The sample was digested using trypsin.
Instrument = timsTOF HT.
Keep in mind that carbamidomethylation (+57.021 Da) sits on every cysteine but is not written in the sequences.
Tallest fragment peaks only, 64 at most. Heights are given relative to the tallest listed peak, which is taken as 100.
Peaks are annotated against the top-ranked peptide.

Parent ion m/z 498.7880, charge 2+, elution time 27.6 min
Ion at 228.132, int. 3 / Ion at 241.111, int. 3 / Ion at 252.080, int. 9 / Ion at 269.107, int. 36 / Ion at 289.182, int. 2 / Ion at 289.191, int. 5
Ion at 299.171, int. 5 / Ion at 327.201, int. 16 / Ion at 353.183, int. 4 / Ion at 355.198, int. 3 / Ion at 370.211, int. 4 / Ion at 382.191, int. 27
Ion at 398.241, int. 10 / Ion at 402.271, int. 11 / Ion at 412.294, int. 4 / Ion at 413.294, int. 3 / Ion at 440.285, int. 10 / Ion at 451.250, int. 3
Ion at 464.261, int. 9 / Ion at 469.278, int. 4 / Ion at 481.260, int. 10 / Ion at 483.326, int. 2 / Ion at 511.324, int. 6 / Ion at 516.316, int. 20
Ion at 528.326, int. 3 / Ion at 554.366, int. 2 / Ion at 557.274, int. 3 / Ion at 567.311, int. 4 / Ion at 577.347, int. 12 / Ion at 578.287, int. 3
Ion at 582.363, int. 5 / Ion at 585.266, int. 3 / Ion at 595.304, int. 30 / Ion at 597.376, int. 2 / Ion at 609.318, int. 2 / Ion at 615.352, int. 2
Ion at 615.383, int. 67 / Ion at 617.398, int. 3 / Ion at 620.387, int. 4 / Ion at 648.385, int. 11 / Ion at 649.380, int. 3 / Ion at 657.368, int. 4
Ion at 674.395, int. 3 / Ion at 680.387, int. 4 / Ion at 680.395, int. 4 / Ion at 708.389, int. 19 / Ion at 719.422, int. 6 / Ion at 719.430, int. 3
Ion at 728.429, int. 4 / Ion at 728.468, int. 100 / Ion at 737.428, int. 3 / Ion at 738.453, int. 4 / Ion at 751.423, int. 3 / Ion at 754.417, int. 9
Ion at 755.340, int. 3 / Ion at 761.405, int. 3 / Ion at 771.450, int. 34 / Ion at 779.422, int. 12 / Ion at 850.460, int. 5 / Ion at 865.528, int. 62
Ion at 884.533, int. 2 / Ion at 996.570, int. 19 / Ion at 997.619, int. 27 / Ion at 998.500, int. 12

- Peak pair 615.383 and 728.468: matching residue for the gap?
  gap=113.085; residue=leucine or isoleucine (L/I); residue mass=113.084

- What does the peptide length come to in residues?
  The peptide has 9 residues.

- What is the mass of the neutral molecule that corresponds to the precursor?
  995.561 Da. Working: subtract the proton mass 1.00728 from the m/z, then multiply by 2.

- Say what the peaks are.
  241.111 is a2, 269.107 is b2, 289.191 is y3, 299.171 is NLA internal, 327.201 is IVN internal, 370.211 is NLAA internal, 382.191 is b3, 398.241 is VNLA internal, 402.271 is y4, 440.285 is IVNL internal, 464.261 is HIVN internal, 481.260 is b4, 516.316 is y5, 567.311 is a5, 595.304 is b5, 615.383 is y6, 680.395 is a6, 708.389 is b6, 728.468 is y7, 761.405 is b7-H2O, 779.422 is b7, 850.460 is b8, 865.528 is y8, 996.570 is parent

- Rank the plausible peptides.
  MHIVNLAAK
Estimated confidence: high